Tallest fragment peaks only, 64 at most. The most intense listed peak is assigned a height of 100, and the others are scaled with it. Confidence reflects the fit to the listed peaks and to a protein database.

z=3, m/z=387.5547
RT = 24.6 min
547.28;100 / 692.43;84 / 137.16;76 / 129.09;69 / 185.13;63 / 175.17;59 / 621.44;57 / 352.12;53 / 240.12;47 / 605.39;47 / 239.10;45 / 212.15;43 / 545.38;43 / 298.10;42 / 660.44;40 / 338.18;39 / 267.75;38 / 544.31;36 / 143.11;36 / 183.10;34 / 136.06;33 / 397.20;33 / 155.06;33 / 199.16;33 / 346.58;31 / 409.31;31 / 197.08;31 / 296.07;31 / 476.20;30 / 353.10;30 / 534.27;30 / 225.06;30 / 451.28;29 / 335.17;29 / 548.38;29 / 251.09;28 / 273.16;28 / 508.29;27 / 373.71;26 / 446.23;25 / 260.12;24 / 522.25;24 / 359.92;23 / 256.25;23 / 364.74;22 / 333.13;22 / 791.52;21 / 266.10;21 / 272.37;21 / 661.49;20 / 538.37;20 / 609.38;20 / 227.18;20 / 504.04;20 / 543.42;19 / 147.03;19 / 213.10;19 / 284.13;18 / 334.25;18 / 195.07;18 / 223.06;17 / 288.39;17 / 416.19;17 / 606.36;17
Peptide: QQLVASHLEK[+8.0142]
Certainty: 99%
Modified residues: a heavy SILAC label on K10; Elemental formula: C44[13C]6H85N13[15N]2O16; Theoretical neutral mass: 1159.6441 Da; Matched intensity: 25%; Bond coverage: 7 of 9; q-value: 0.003; Measured neutral mass: 1159.642 Da; Residues the ladder does not order: Q1-L3
What each peak is: 692.43: y6, 137.16: y1-H2O, 621.44: y5, 397.20: y3, 155.06: y1, 346.58: y6 2+, 534.27: y4, 451.28: b4-H2O, 373.71: b7-H2O 2+, 522.25: b5-H2O, 791.52: y7, 266.10: y2-H2O, 609.38: b6-H2O, 504.04: b9 2+, 284.13: y2

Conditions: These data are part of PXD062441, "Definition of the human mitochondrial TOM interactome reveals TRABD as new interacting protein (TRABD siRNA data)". Sample: Homo sapiens. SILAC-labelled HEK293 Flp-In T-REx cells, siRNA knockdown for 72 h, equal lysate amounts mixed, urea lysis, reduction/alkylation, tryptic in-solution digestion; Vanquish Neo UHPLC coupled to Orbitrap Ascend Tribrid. Conditions of this sample: strain: HEK293 Flp-In T-REx; material: whole cell lysate; medium: SILAC DMEM high glucose with 10% dialyzed FBS; time: 72 h after siRNA transfection; silac mix: TRABD siRNA versus non-targeting siRNA. enzyme=trypsin. Acquisition: HCD on Orbitrap Ascend. Fragments were measured at unit resolution, so match them within 0.5 m/z.